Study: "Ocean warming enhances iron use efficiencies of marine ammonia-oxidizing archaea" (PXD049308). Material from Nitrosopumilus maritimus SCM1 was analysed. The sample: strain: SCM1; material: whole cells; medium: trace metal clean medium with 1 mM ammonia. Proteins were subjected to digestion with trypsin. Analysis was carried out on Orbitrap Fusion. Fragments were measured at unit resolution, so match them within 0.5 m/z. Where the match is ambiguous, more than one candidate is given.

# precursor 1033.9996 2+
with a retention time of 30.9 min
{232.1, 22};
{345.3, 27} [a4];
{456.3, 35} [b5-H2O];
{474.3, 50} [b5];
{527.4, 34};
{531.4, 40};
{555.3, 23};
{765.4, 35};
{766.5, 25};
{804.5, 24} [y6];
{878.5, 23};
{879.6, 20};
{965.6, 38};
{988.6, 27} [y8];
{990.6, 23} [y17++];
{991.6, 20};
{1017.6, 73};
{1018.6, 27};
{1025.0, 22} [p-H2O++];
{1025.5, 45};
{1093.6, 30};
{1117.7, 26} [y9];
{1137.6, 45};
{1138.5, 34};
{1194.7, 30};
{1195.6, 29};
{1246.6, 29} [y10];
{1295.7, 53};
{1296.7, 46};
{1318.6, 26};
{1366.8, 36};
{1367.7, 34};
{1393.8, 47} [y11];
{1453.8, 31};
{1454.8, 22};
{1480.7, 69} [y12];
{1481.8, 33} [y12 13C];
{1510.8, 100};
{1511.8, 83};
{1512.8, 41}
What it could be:
* SGVETLSFEEAINEEEKR, high
Calculated monoisotopic mass: 2065.9804 Da | Precursor mass error: +2.1 ppm | Intensity explained: 28% | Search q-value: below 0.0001 | From protein: Sulfotransferase (Nmar_0166, A9A1U1) | Organism: Nitrosopumilus maritimus